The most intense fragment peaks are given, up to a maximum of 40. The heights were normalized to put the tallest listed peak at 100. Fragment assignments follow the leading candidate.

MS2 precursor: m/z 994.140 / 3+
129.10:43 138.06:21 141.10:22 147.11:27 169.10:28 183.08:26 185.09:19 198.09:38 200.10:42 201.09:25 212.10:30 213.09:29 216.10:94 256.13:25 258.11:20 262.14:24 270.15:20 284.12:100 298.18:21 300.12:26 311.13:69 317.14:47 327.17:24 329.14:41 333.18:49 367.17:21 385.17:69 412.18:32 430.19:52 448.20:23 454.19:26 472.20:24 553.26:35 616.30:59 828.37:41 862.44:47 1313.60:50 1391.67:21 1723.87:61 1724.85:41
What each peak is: y1 at 147.11, y2 at 262.14, y3 at 333.18, y4 at 448.20, y6 at 616.30, y12 at 1313.60, y16 at 1723.87, y16++ at 862.44, b2 at 201.09, b3 at 329.14, b4 at 430.19, y1-H2O at 129.10, b2-H2O at 183.08, b3-H2O at 311.13, b4-H2O at 412.18, internal-AAD at 258.11, internal-TPA at 270.15, internal-PAD at 284.12, internal-PVT at 298.18, internal-SQT at 317.14, internal-QTP at 327.17, internal-TPAD at 385.17, internal-PADTS at 472.20
Shortlist:
1) (ac)-ASQTPADTSVAADPVTLPDRSQNPADADK (probable)
Mods: acetylation on the N-terminus; Formula: C123H198N36O50; Theoretical neutral mass: 2979.4058 Da; Matched intensity: 63%; Bond coverage: 10 of 28

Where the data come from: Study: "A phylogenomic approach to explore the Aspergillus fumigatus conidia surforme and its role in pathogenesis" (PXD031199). Experimental condition: material: conidial surface peptides (trypsin shaving); medium: potato dextrose agar. Digestion of the proteins employed trypsin. The data come from Q Exactive HF.